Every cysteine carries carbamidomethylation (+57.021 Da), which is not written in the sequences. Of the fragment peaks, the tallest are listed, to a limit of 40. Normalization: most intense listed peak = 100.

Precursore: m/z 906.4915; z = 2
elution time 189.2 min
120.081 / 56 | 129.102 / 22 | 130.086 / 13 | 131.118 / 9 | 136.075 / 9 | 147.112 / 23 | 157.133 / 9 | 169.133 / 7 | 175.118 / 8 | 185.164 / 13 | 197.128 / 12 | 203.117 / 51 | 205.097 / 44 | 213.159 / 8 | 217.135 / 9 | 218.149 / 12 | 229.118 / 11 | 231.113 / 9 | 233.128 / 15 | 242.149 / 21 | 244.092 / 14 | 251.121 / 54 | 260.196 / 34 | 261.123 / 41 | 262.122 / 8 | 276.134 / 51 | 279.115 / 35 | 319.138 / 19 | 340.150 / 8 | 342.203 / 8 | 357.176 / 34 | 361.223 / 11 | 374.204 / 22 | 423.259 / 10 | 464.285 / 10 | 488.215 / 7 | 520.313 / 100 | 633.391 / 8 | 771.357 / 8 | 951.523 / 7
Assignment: FMLQDLLGNFIPYLK (high, 99%)
Modified residues: none
Chemical formula: C88H134N18O21S
Matched intensity: 66%
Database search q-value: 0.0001
Protein match: Carbon starvation protein (cstA, B4EU80)
Position in protein: 514-528
Neutral mass: 1810.968 Da
Annotated peaks:
  120.08 immonium F
  129.10 y1-H2O
  130.09 y1-NH3
  136.08 immonium Y
  147.11 y1
  229.12 int. DL
  233.13 int. PY-CO
  242.15 int. LQ
  244.09 int. QD
  251.12 a2
  260.20 y2
  261.12 int. PY
  279.12 b2
  319.14 int. GNF
  342.20 int. DLL
  357.18 int. LQD
  374.20 int. IPY
  423.26 y3
  488.22 int. MLQD
  520.31 y4
  633.39 y5
  951.52 y8

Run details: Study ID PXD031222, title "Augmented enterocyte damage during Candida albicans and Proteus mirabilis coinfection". Organisms in this study: Candida albicans and Proteus mirabilis HI4320. Digested with trypsin. The instrument was Q Exactive HF.